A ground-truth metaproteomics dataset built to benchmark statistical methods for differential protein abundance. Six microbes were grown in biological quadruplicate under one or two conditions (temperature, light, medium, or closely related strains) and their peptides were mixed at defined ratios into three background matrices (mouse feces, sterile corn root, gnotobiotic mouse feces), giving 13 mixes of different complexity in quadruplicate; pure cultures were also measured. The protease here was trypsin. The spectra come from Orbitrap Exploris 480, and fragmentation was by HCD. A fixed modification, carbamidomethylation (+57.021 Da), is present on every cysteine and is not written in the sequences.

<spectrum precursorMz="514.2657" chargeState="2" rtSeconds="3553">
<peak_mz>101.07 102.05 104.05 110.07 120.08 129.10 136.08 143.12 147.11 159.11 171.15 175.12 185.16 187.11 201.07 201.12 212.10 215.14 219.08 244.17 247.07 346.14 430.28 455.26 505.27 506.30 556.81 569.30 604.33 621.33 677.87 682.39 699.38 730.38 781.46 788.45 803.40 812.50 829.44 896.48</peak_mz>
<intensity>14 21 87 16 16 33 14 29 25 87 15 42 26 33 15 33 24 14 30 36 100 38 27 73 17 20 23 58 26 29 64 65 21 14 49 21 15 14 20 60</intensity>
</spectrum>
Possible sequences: {"MDVLNPNPK": "confident, 99%"}
Molecular formula: C44H74N12O14S
Error: +0.0 ppm
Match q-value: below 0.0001
Precursor neutral mass: 1026.517 Da
Fragment matches: 104.05 Imm-M, 129.10 y1-H2O, 147.11 y1, 212.10 NP internal, 219.08 a2, 244.17 y2, 247.07 b2, 346.14 b3, 455.26 y4, 569.30 y5, 682.39 y6, 781.46 y7, 896.48 y8